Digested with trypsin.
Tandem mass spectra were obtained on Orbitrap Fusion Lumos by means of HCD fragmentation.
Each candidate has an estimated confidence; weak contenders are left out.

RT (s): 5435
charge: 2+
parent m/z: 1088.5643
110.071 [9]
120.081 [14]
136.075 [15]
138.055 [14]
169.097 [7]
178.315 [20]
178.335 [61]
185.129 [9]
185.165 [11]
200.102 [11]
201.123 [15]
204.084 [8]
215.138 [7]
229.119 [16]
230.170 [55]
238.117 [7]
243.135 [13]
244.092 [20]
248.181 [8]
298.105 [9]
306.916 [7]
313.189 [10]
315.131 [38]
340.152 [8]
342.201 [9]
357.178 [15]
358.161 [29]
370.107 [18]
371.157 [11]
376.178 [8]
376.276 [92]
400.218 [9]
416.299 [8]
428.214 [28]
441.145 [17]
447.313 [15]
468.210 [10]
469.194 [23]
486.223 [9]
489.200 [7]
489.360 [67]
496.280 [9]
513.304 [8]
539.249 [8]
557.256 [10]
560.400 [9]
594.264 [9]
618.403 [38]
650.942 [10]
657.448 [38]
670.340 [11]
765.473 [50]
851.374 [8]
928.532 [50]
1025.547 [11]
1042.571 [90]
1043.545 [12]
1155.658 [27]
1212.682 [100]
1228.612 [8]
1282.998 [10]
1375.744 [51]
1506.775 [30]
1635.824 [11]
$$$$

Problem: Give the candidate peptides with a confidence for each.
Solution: IAQDLEMYGINYFEIK[TMT6plex]
Confidence: 99%
Not ruled out: none

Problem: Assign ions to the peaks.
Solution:
376.276	y1
489.360	y2
618.403	y3
765.473	y4
928.532	y5
1042.571	y6
1155.658	y7
1212.682	y8
1375.744	y9
1506.775	y10
1635.824	y11
185.129	b2
313.189	b3
428.214	b4
670.340	b6
1025.547	y6-NH3
400.218	a4
200.102	int AQ
201.123	int DL-CO
215.138	int LE-CO
229.119	int DL
243.135	int LE
244.092	int QD
315.131	int AQD
340.152	int DLE-H2O
357.178	int QDL
358.161	int DLE
486.223	int QDLE
489.200	int DLEM
120.081	imm F
136.075	imm Y
230.170	tag ion

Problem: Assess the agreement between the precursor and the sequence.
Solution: By calculation the m/z is 1088.5635, which means an error of +0.7 ppm.

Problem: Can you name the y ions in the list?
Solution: y1, y2, y3, y4, y5, y6, y7, y8, y9, y10 and y11.

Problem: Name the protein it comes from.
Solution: Ezrin (EZR, P15311), residues 194 to 209.